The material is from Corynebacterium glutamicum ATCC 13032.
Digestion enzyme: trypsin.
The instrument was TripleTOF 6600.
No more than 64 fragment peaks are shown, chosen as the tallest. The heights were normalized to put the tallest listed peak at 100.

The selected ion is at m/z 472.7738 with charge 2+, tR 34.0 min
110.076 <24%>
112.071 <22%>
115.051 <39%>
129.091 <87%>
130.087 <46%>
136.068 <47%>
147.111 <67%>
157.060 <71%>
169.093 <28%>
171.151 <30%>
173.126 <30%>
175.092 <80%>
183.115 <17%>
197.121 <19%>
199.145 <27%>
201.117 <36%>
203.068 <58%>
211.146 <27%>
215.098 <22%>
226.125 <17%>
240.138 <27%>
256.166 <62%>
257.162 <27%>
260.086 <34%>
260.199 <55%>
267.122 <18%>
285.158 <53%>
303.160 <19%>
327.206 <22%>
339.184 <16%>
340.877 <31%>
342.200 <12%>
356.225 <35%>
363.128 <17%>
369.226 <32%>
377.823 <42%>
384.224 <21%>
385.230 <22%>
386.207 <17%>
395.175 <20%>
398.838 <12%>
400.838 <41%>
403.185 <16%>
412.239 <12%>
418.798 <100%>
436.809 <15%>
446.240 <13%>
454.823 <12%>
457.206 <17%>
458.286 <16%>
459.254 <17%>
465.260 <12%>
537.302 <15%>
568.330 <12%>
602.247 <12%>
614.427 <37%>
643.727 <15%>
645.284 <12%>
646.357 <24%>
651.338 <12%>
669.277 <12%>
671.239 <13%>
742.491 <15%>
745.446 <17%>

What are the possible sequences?
SDGAGVVVLK
Confidence: 99%

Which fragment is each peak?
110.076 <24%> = n/a
112.071 <22%> = n/a
115.051 <39%> = n/a
129.091 <87%> = n/a
130.087 <46%> = y1-NH3
136.068 <47%> = n/a
147.111 <67%> = y1
157.060 <71%> = n/a
169.093 <28%> = n/a
171.151 <30%> = n/a
173.126 <30%> = n/a
175.092 <80%> = n/a
183.115 <17%> = n/a
197.121 <19%> = n/a
199.145 <27%> = n/a
201.117 <36%> = n/a
203.068 <58%> = b2
211.146 <27%> = n/a
215.098 <22%> = n/a
226.125 <17%> = n/a
240.138 <27%> = n/a
256.166 <62%> = n/a
257.162 <27%> = n/a
260.086 <34%> = b3
260.199 <55%> = y2
267.122 <18%> = n/a
285.158 <53%> = n/a
303.160 <19%> = n/a
327.206 <22%> = n/a
339.184 <16%> = n/a
340.877 <31%> = n/a
342.200 <12%> = n/a
356.225 <35%> = n/a
363.128 <17%> = n/a
369.226 <32%> = n/a
377.823 <42%> = n/a
384.224 <21%> = n/a
385.230 <22%> = n/a
386.207 <17%> = n/a
395.175 <20%> = n/a
398.838 <12%> = n/a
400.838 <41%> = n/a
403.185 <16%> = n/a
412.239 <12%> = n/a
418.798 <100%> = n/a
436.809 <15%> = n/a
446.240 <13%> = n/a
454.823 <12%> = n/a
457.206 <17%> = n/a
458.286 <16%> = n/a
459.254 <17%> = n/a
465.260 <12%> = n/a
537.302 <15%> = n/a
568.330 <12%> = n/a
602.247 <12%> = n/a
614.427 <37%> = y6
643.727 <15%> = n/a
645.284 <12%> = n/a
646.357 <24%> = n/a
651.338 <12%> = n/a
669.277 <12%> = n/a
671.239 <13%> = n/a
742.491 <15%> = y8
745.446 <17%> = n/a

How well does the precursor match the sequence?
Theoretical m/z 472.7742; mass error -0.8 ppm.